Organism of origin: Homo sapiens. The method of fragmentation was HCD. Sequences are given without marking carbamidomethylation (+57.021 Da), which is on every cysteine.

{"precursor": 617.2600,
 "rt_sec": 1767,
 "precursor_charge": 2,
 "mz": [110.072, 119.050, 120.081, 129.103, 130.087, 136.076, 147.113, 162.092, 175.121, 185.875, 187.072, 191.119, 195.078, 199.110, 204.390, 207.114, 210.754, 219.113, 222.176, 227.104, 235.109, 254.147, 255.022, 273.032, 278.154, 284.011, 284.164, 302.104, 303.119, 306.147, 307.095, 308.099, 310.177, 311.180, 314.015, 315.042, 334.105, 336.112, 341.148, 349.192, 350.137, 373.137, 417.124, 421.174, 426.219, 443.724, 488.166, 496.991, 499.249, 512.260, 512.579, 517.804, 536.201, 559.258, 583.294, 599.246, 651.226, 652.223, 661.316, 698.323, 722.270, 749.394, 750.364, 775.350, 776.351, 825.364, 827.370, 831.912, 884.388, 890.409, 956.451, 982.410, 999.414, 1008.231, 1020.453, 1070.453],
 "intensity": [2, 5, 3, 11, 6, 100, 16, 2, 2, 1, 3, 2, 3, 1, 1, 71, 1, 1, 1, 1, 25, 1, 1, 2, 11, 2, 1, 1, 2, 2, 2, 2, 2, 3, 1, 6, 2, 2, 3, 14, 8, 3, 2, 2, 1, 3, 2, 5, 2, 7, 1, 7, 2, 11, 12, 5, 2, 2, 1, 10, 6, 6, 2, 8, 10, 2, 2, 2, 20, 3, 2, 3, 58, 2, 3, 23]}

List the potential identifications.
#1 YADGEDAYAMK, 0.99

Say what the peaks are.
147.113 (y1), 278.154 (y2), 349.192 (y3), 512.260 (y4), 583.294 (y5), 698.323 (y6), 827.370 (y7), 884.388 (y8), 999.414 (y9), 1070.453 (y10), 235.109 (b2), 350.137 (b3), 536.201 (b5), 651.226 (b6), 722.270 (b7), 129.103 (y1-H2O), 130.087 (y1-NH3), 341.148 (y6-NH3 2+), 207.114 (a2), 187.072 (int(AD)), 306.147 (int(AYA)), 373.137 (int(ADGE)), 421.174 (int(DAYA)), 136.076 (immonium Y)

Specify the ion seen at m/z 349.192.
The m/z 349.192 peak is y3, meaning the last 3 residues (AMK), charge 1+.

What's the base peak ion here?
The peak at m/z 136.076 is the ion immonium Y, which here means the immonium ion of tyrosine.

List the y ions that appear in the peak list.
y1, y2, y3, y4, y5, y6, y7, y8, y9 and y10.

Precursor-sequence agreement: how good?
Referenced to the computed m/z of 617.2583, the error is +2.8 ppm.